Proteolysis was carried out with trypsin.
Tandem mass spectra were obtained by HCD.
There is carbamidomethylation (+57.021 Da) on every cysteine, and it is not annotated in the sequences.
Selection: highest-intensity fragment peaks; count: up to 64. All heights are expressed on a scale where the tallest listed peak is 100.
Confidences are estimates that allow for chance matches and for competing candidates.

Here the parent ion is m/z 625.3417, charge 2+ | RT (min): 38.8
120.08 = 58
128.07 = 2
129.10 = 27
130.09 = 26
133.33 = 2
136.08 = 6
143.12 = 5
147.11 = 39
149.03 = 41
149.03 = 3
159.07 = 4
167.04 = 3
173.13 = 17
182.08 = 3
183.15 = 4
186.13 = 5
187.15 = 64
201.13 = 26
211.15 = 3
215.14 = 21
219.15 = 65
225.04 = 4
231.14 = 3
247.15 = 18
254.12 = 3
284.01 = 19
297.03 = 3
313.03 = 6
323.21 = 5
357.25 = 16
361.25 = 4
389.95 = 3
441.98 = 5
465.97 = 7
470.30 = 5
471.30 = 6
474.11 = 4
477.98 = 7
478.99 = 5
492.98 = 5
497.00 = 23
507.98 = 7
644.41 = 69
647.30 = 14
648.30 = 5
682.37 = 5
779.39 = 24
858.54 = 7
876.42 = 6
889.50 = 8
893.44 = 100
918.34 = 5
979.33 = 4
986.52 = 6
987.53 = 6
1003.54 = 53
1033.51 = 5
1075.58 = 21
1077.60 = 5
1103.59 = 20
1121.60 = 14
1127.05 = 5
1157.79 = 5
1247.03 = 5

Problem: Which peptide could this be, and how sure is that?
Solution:
* FVNFRDNPLK (confident)

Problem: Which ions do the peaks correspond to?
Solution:
immonium F: 120.08
y1-H2O: 129.10
y1-NH3: 130.09
y1: 147.11
internal PL-CO: 183.15
internal PL: 211.15
a2: 219.15
b2: 247.15
y3: 357.25
y4: 471.30
b6: 779.39
y7: 889.50
b7: 893.44
y8-NH3: 986.52
y8-NH3 13C: 987.53
y8: 1003.54
a9: 1075.58
b9: 1103.59

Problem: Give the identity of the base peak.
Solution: The ion observed at m/z 893.44 is b7. It represents the first 7 residues (FVNFRDN), charge 1+.